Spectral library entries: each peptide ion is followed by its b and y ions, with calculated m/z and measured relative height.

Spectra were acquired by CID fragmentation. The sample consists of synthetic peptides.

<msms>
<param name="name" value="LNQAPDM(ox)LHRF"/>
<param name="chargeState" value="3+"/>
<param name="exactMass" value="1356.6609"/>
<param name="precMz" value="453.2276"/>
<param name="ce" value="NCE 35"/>
<masses>931.4454 719.3657 622.7957 596.7982 572.3303 565.7742 501.7449 466.2263 459.2463 427.2299 417.7000 360.1865 356.1928 322.1874 228.1343 166.0863</masses>
<heights>20 10 260 120 20 1000 560 830 30 50 30 70 80 30 200 20</heights>
<ion>"y7" "y5" "y10^2+" "b10^2+" "y4" "y9^2+" "y8^2+" "y7^2+" "y3" "b4" "y6^2+" "y5^2+" "b3" "y2" "b2" "y1"</ion>
</msms>

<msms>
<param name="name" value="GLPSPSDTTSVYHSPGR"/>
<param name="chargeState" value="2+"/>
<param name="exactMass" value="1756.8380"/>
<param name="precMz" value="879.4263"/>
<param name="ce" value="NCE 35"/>
<masses>1587.7397 1490.6870 1429.6594 1403.6550 1342.6273 1306.6022 1219.5702 1205.5685 1104.5432 1042.5051 1003.4955 902.4479 850.9156 815.4158 794.3735 745.8472 716.3475 702.3311 654.3093 553.2841 416.2252 329.1932</masses>
<heights>20 30 60 110 70 20 20 20 100 30 40 40 10 30 1000 20 130 310 20 70 60 30</heights>
<ion>"y15" "y14" "b14" "y13" "b13" "y12" "y11" "b12" "y10" "b11" "y9" "y8" "y16^2+" "y7" "y15^2+" "y14^2+" "y6" "y13^2+" "b7" "y5" "y4" "y3"</ion>
</msms>

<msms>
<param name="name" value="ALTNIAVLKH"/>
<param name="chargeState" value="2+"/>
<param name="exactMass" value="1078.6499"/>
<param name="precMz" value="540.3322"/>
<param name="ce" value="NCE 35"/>
<masses>924.5877 895.5359 796.4927 794.4883 683.4086 680.4454 584.3402 567.3613 513.3031 504.8137 496.3242 462.7975 448.2716 400.2191 397.2558 340.7263 286.1761 284.1717 185.1284 156.0768</masses>
<heights>345 310 310 345 276 207 172 759 379 241 586 103 1000 172 552 34 69 172 103 517</heights>
<ion>"b9" "y8" "b8" "y7" "b7" "y6" "b6" "y5" "b5" "y9^2+" "y4" "b9^2+" "y8^2+" "b4" "y3" "y6^2+" "b3" "y2" "b2" "y1"</ion>
</msms>

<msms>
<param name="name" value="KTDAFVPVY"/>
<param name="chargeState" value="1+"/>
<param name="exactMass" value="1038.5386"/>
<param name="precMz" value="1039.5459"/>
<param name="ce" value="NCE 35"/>
<masses>858.4720 759.4036 662.3508 563.2824 477.2708 416.2140 378.2024</masses>
<heights>260 30 1000 50 20 10 30</heights>
<ion>"b8" "b7" "b6" "b5" "y4" "b4" "y3"</ion>
</msms>

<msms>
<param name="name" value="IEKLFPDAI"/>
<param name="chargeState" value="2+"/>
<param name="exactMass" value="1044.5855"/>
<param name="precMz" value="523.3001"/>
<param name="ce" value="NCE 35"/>
<masses>932.5088 914.4982 843.4611 803.4662 728.4341 675.3712 631.3813 562.2871 484.3130 466.7580 457.7527 422.2342 415.2187 371.2289 318.1660 243.1339 203.1390</masses>
<heights>60 220 110 340 30 60 890 280 220 50 460 20 1000 80 10 150 50</heights>
<ion>"y8" "b8" "b7" "y7" "b6" "y6" "b5" "y5" "b4" "y8^2+" "b8^2+" "b7^2+" "y4" "b3" "y3" "b2" "y2"</ion>
</msms>

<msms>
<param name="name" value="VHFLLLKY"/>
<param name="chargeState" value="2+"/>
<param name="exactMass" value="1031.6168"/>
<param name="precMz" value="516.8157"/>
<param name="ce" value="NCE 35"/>
<masses>851.5502 796.4968 723.4552 649.4283 610.3712 536.3442 497.2871 467.2815 426.2787 423.2602 398.7520 384.2030 310.1761 237.1346 182.0812</masses>
<heights>250 1000 930 190 270 90 100 560 190 100 20 220 220 610 140</heights>
<ion>"b7" "y6" "b6" "y5" "b5" "y4" "b4" "y7^2+" "b7^2+" "y3" "y6^2+" "b3" "y2" "b2" "y1"</ion>
</msms>

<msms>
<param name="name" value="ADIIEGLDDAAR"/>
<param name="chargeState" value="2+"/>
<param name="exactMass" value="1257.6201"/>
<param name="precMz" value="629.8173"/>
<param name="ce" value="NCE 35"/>
<masses>1084.5157 1072.5634 1013.4786 959.4792 942.4415 846.3952 827.4146 717.3526 712.3876 660.3311 599.3035 594.2988 547.2471 542.2820 536.7853 480.2433 432.2201 423.7012 413.2395 317.1932 300.1554 246.1561</masses>
<heights>80 20 50 300 30 890 70 1000 230 150 200 50 420 450 220 70 90 20 200 40 230 30</heights>
<ion>"b11" "y10" "b10" "y9" "b9" "y8" "b8" "y7" "b7" "y6" "b6" "y11^2+" "y5" "b5" "y10^2+" "y9^2+" "y4" "y8^2+" "b4" "y3" "b3" "y2"</ion>
</msms>